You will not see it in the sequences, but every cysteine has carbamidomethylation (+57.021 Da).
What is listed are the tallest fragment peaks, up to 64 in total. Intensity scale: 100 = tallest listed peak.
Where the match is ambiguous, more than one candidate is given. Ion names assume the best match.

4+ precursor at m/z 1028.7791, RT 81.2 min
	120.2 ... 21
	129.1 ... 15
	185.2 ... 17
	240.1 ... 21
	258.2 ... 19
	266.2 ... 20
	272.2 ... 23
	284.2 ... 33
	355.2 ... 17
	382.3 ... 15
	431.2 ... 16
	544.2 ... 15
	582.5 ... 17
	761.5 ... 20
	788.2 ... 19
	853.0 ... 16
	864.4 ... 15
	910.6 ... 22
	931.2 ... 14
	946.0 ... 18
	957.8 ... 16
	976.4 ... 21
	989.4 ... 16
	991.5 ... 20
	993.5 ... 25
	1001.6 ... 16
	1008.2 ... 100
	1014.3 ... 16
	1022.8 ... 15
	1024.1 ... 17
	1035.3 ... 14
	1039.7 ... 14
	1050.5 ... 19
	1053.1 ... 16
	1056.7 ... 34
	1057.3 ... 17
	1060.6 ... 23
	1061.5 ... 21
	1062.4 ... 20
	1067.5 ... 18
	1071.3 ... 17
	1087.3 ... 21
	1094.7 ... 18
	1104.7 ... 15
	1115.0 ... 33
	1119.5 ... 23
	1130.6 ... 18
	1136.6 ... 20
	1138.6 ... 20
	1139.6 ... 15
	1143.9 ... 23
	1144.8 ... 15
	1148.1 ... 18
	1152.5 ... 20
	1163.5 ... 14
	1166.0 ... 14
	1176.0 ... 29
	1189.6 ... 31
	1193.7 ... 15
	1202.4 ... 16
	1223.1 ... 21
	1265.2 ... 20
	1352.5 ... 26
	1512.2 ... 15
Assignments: none
Putative IDs: unidentified
Observed mass: 4111.087 Da

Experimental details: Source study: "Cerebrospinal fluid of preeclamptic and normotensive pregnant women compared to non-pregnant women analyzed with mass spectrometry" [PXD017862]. The sample originates from Homo sapiens. CSF (1 mL) taken before anesthetic administration, centrifuged within one hour, stored at -80 °C; label-free LC-MS/MS on an Orbitrap Fusion Lumos. Sample conditions: material: cerebrospinal fluid; clinical group: non-pregnant. Proteins were digested with trypsin. Acquisition: HCD on Orbitrap Fusion Lumos. Low-resolution MS/MS; allow 0.5 m/z on fragment masses.